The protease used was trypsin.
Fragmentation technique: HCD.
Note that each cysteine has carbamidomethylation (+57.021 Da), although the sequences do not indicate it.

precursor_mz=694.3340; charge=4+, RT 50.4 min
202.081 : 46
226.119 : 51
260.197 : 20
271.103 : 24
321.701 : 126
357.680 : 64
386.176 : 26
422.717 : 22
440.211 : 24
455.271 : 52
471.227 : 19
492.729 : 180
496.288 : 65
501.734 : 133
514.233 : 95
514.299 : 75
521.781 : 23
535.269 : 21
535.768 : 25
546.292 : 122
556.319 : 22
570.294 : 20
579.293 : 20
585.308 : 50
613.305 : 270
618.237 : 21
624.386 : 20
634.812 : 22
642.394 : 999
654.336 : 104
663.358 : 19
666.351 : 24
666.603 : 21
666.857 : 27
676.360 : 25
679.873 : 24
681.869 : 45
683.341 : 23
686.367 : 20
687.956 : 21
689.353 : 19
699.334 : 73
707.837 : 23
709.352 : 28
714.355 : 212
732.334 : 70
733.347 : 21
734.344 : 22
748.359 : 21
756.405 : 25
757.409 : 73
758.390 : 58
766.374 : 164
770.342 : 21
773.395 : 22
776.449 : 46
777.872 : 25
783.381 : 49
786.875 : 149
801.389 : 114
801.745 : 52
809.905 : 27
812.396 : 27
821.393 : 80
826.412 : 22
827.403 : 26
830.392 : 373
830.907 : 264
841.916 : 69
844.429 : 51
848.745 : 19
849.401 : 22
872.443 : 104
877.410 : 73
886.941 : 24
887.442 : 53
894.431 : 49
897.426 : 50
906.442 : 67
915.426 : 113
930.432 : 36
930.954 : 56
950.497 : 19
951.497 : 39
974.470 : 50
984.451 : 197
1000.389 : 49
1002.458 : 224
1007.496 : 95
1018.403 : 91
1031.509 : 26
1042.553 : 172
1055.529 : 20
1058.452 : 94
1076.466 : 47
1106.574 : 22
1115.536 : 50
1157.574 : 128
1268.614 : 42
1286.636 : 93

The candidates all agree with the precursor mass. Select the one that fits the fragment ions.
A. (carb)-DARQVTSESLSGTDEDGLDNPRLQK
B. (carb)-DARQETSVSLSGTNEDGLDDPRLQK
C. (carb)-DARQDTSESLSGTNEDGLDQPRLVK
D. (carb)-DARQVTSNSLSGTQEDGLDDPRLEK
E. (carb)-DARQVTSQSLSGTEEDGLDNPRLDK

Answer: D, (carb)-DARQVTSNSLSGTQEDGLDDPRLEK. Matches (b and y ions) = 7 for A, 3 for B, 2 for C, 23 for D and 6 for E.

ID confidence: 99%
Fragment matches:
642.394	y(5)
321.701	y(5)^2
757.409	y(6)
872.443	y(7)
1042.553	y(9)
521.781	y(9)^2
1157.574	y(10)
579.293	y(10)^2
1286.636	y(11)
707.837	y(12)^2
786.875	y(14)^2
830.392	y(15)^2
886.941	y(16)^2
386.176	b(3)
514.233	b(4)
613.305	b(5)
714.355	b(6)
357.680	b(6)^2
801.389	b(7)
915.426	b(8)
1002.458	b(9)
501.734	b(9)^2
1115.536	b(10)
624.386	y(5)-H2O
570.294	y(10)-H2O^2
1268.614	y(11)-H2O
634.812	y(11)-H2O^2
699.334	y(12)-NH3^2
777.872	y(14)-H2O^2
821.393	y(15)-H2O^2
783.381	b(7)-H2O
897.426	b(8)-H2O
984.451	b(9)-H2O
492.729	b(9)-H2O^2
1058.452	b(20)-NH3^2
202.081	a(2)
585.308	a(5)
974.470	a(9)
455.271	internal ARQV
496.288	internal PRLE